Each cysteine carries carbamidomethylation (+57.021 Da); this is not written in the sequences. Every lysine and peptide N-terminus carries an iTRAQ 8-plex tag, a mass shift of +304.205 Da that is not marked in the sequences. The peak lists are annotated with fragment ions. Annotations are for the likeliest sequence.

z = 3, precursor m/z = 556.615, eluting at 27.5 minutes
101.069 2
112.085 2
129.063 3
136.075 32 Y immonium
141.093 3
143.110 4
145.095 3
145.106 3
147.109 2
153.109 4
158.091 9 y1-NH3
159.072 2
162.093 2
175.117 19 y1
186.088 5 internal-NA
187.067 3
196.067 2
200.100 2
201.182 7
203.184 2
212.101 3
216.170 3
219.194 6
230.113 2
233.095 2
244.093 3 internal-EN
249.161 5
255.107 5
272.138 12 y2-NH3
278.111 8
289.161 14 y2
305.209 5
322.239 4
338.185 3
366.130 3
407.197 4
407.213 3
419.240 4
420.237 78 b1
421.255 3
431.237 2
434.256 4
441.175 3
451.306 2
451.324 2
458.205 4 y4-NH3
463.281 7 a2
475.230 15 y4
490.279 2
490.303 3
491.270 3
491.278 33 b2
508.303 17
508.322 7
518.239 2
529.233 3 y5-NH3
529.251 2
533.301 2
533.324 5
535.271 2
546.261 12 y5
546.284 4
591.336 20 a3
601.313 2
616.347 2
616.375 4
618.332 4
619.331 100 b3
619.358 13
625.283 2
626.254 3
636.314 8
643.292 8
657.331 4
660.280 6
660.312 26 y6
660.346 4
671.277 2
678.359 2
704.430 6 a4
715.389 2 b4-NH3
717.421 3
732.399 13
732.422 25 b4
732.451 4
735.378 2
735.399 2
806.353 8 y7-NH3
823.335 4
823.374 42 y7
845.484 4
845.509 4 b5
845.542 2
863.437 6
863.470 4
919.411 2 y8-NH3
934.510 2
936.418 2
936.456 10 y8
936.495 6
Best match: DAQILYNAGENR (99%)
Elemental formula: C64[13C]7H114N21[15N]O24 | Theoretical neutral mass: 1666.8582 Da | Protein match: Annexin (ANXA3, A0ABI7Z9A7) | Protein positions: 324-335 | Organism: Felis catus | Precursor neutral mass: 1666.823 Da

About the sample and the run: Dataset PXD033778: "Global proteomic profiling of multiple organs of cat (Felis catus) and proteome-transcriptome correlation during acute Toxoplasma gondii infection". Species: Felis catus. The sample: time: 7 days post-infection. Enzyme used for proteolysis: trypsin. Tandem mass spectra were obtained on TripleTOF 5600.